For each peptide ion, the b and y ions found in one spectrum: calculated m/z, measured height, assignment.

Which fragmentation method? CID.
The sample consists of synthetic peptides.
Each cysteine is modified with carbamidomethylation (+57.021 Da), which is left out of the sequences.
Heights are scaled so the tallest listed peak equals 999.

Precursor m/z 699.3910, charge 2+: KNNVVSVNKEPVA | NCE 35
243.1452	56	b2
286.1761	384	y3
329.1819	11	y6++
357.1881	21	b3
371.2163	2	b7++
415.2187	56	y4
422.2322	101	y8++
428.2378	29	b8++
456.2565	106	b4
492.2853	18	b9++
521.3006	65	y10++
543.3137	91	y5
555.3250	341	b5
556.8066	183	b10++
578.3220	13	y11++
605.3329	204	b11++
635.3435	32	y12++
642.3569	99	b6
654.8671	999	b12++
657.3566	330	y6
741.4254	275	b7
756.4250	96	y7
843.4570	389	y8
855.4683	123	b8
942.5255	351	y9
983.5632	266	b9
1041.5939	45	y10
1112.6058	766	b10
1155.6368	61	y11
1209.6586	3	b11
1269.6797	139	y12

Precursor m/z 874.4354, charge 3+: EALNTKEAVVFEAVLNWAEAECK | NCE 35
307.1435	241	y2
314.1711	17	b3
329.1819	48	b6++
354.1551	12	y6++
428.2140	69	b4
429.2218	41	b8++
436.1860	200	y3
447.1947	61	y7++
504.2162	45	y8++
507.2232	470	y4
528.2902	76	b10++
529.2617	69	b5
560.7582	22	y9++
610.2924	55	y10++
636.2657	481	y5
645.8110	108	y11++
657.3566	142	b6
666.3457	223	b12++
701.8643	727	b13++
707.3029	592	y6
710.3323	234	y12++
751.3985	871	b14++
786.3992	336	b7
807.9405	446	b15++
833.4007	242	y14++
857.4363	718	b8
864.9620	189	b16++
882.9349	47	y15++
893.3822	404	y7
918.4535	78	y16++
956.5048	264	b9
958.0016	759	b17++
993.5202	460	b18++
1007.4251	836	y8
1055.5731	220	b10
1058.0415	999	b19++
1093.5601	751	b20++
1097.5460	167	y19++
1120.5092	419	y9
1154.5675	131	y20++
1158.0813	495	b21++
1202.6416	125	b11
1219.5776	125	y10
1238.0967	205	b22++
1246.6282	104	y22++
1290.6147	77	y11
1331.6842	95	b12
1402.7213	49	b13
1419.6573	60	y12
1501.7897	34	b14
1566.7257	18	y13
1614.8738	22	b15
1728.9166	13	b16
1986.0331	5	b18

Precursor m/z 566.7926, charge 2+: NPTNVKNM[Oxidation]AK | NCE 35
212.1030	82	b2
218.1499	35	y2
304.1653	8	y5++
313.1506	42	b3
353.6995	15	y6++
365.1853	45	y3
410.7209	106	y7++
427.1936	74	b4
458.2213	33	b8++
461.2448	622	y8++
479.2282	258	y4
493.7398	61	b9++
509.7711	999	y9++
526.2620	655	b5
607.3232	263	y5
654.3569	56	b6
706.3916	224	y6
768.3999	27	b7
820.4346	393	y7
915.4353	35	b8
921.4822	145	y8
986.4724	87	b9
1018.5350	11	y9

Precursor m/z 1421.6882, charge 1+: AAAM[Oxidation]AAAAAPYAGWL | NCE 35
432.1911	13	b5
446.2398	15	y4
503.2282	40	b6
574.2654	112	b7
609.3031	7	y5
645.3025	244	b8
706.3559	858	y6
716.3396	530	b9
777.3930	436	y7
813.3923	15	b10
848.4301	99	y8
919.4672	102	y9
976.4557	170	b11
990.5043	57	y10
1047.4928	360	b12
1061.5415	31	y11
1104.5143	190	b13
1208.5769	40	y12
1279.6140	68	y13
1290.5936	999	b14
1350.6511	1	y14

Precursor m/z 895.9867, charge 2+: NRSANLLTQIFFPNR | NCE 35
271.1513	65	b2
289.1619	42	y2
358.1833	85	b3
385.2194	43	b7++
386.2146	335	y3
429.2205	70	b4
461.2507	6	y7++
533.2831	277	y4
543.2634	144	b5
556.3146	56	b10++
568.3166	66	y9++
629.8488	124	b11++
656.3475	147	b6
680.3515	500	y5
681.8801	45	y11++
717.3986	67	y12++
751.9094	114	b13++
760.9146	999	y13++
769.4315	248	b7
793.4355	314	y6
870.4792	287	b8
921.4941	202	y7
998.5378	225	b9
1022.5418	459	y8
1111.6218	194	b10
1135.6259	343	y9
1248.7100	171	y10
1258.6902	338	b11
1362.7528	122	y11
1405.7587	514	b12
1433.7899	128	y12
1502.8114	107	b13
1520.8220	366	y13
1616.8544	179	b14

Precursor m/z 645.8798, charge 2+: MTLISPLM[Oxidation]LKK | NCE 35
233.0954	40	b2
275.2078	15	y2
324.7093	1	y5++
346.1795	140	b3
373.2357	6	y6++
388.2918	20	y3
416.7517	57	y7++
459.2636	86	b4
473.2937	57	y8++
529.8358	390	y9++
535.3272	24	y4
546.2956	48	b5
580.3596	96	y10++
643.3484	1	b6
648.4113	2	y5
745.4641	340	y6
756.4324	8	b7
832.4961	999	y7
903.4678	17	b8
945.5801	343	y8
1016.5519	31	b9
1058.6642	115	y9
1144.6469	44	b10
1159.7119	26	y10

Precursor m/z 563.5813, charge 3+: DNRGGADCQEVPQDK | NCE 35
222.1035	2	b4++
230.0771	9	b2
244.1292	13	y4++
250.6142	1	b5++
262.1397	18	y2
286.1328	3	b6++
293.6634	6	y5++
343.6463	19	b7++
386.1783	17	b3
390.1983	17	y3
422.2140	36	y7++
423.6616	89	b8++
443.1997	11	b4
487.2511	999	y4
500.2212	13	b5
502.2293	79	y8++
552.2122	492	b10++
571.2583	49	b6
586.3195	219	y5
595.2614	11	y10++
601.7464	726	b11++
650.2728	17	b12++
652.2828	12	y12++
686.2852	59	b7
714.3021	65	b13++
715.3621	166	y6
730.3334	6	y13++
771.8155	78	b14++
787.3548	1	y14++
843.4207	46	y7
846.3159	32	b8
974.3745	15	b9
1003.4513	6	y8
1103.4171	16	b10
1202.4855	19	b11

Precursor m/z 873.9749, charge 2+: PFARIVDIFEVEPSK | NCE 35
245.1284	5	b2
316.1656	66	b3
331.1976	367	y3
400.2267	32	b7++
418.2134	29	y7++
456.7687	61	b8++
460.2402	103	y4
472.2667	77	b4
530.3029	20	b9++
532.2689	60	y9++
559.3086	104	y5
585.3508	39	b5
594.8242	101	b10++
638.3452	317	y11++
644.3585	48	b11++
684.4191	165	b6
688.3512	128	y6
708.8797	63	b12++
716.3958	61	y12++
757.4061	43	b13++
799.4461	784	b7
825.4485	54	y14++
835.4196	164	y7
912.5302	118	b8
948.5037	492	y8
1059.5986	140	b9
1063.5306	113	y9
1162.5990	58	y10
1188.6411	391	b10
1275.6831	40	y11
1287.7096	297	b11
1416.7522	999	b12
1431.7842	821	y12
1502.8213	3	y13
1513.8049	139	b13
1600.8369	138	b14

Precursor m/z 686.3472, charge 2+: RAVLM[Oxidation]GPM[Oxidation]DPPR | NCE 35
228.1455	1	b2
272.1717	8	y2
322.6811	2	b6++
327.2139	2	b3
364.6734	1	y6++
369.2245	893	y3
371.2074	4	b7++
393.1842	1	y7++
440.2980	5	b4
484.2514	3	y4
502.2386	2	b9++
523.2439	3	y9++
572.7781	9	y10++
587.3334	9	b5
599.2914	8	b11++
608.2966	7	y11++
631.2868	7	y5
644.3549	11	b6
728.3396	3	y6
741.4076	2	b7
785.3610	6	y7
888.4430	3	b8
932.3964	3	y8
1003.4700	999	b9
1045.4805	1	y9
1100.5227	1	b10
1144.5490	1	y10
1197.5754	3	b11
1215.5861	7	y11